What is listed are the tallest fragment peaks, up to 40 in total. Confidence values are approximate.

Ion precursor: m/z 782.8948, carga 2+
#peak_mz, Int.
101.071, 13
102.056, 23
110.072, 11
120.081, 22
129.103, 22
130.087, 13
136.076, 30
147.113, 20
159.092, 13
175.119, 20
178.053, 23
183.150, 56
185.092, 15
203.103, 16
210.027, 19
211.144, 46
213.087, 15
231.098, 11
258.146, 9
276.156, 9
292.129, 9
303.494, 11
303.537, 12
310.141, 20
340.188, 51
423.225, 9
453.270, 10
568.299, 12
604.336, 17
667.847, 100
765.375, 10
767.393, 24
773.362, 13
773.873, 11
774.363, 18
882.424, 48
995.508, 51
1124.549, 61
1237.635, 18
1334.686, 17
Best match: ETPLELDYTQVEK
Confidence in the match: 0.99
Not ruled out: none close
Modified residues: none
Chemical formula: C69H109N15O26
Mass error: +5.3 ppm
Cleavages seen: 9 of 12
Fragment matches: y11++ = 667.847, y9+ = 1124.549, internal PL-CO = 183.150, internal PLE = 340.188, y8+ = 995.508, y7+ = 882.424, internal PL = 211.144, Imm-Y = 136.076, y6+ = 767.393, a1+ = 102.056, y1-H2O+ = 129.103, y1+ = 147.113, b3-H2O+ = 310.141, y10+ = 1237.635, y11+ = 1334.686, y5+ = 604.336, a2+ = 203.103, b2-H2O+ = 213.087, Imm-Q = 101.071, y1-NH3+ = 130.087, internal PLELD = 568.299, b2+ = 231.098, internal PLEL = 453.270, y2+ = 276.156, y2-H2O+ = 258.146, b4-H2O+ = 423.225

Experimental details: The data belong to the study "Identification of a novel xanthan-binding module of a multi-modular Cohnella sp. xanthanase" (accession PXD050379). Biological source: Cohnella sp. The sample: strain: 56 VKM B-36720; genome: JAZDQE000000000; material: culture supernatant (secretome); extract: in-gel tryptic digest. Cleaved with trypsin. Instrument: Q Exactive HF; fragmentation: HCD.